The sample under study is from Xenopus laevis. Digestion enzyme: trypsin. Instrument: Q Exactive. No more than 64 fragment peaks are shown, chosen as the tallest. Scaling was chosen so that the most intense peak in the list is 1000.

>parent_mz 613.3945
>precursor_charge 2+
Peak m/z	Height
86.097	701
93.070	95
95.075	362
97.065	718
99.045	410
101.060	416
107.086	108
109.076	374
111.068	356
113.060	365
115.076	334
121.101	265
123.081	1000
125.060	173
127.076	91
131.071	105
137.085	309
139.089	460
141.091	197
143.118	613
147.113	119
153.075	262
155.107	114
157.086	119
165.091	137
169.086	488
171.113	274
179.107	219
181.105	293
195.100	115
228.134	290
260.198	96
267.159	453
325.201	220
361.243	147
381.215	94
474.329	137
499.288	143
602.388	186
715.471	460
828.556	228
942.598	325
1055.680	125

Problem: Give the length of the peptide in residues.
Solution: It contains 11 residues.

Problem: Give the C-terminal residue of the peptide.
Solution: It is lysine (K).

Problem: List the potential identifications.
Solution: GILNLLQLTIK (0.90)

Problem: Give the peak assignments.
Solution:
immonium L/I: 86.097
a2: 143.118
y1: 147.113
b2: 171.113
y2: 260.198
y3: 361.243
b4-17: 381.215
y4: 474.329
y5: 602.388
y6: 715.471
y7: 828.556
y8: 942.598
y9: 1055.680

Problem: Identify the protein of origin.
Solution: Vitellogenin B1 (vtg b1, Q7SZF6), residues 135 to 145 (shared; other genes: 1).

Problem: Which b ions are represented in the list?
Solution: b2.